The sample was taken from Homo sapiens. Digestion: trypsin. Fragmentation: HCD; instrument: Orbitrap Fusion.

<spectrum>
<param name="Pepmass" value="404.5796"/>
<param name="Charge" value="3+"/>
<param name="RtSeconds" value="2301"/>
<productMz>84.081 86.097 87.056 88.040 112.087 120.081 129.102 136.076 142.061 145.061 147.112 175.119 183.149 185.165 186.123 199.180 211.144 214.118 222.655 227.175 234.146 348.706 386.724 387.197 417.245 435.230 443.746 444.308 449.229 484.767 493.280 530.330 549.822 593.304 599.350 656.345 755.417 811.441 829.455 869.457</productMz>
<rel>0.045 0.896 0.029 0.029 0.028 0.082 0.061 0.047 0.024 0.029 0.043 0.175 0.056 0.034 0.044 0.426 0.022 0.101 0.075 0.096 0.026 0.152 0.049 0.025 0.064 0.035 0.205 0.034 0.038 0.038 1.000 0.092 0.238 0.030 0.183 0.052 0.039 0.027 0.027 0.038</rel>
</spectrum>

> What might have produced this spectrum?
LIVNVNDLRR
Probability correct: 99%

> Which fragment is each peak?
immonium L/I: 86.097
immonium N: 87.056
immonium D: 88.040
immonium R-NH3: 112.087
y1+: 175.119
int VN-CO: 186.123
a2+: 199.180
int VN: 214.118
y3++: 222.655
b2+: 227.175
y6++: 386.724
y7-NH3++: 435.230
y7++: 443.746
y3+: 444.308
y8-NH3++: 484.767
y8++: 493.280
y9++: 549.822
y5-NH3+: 656.345
y6-NH3+: 755.417
y7-NH3+: 869.457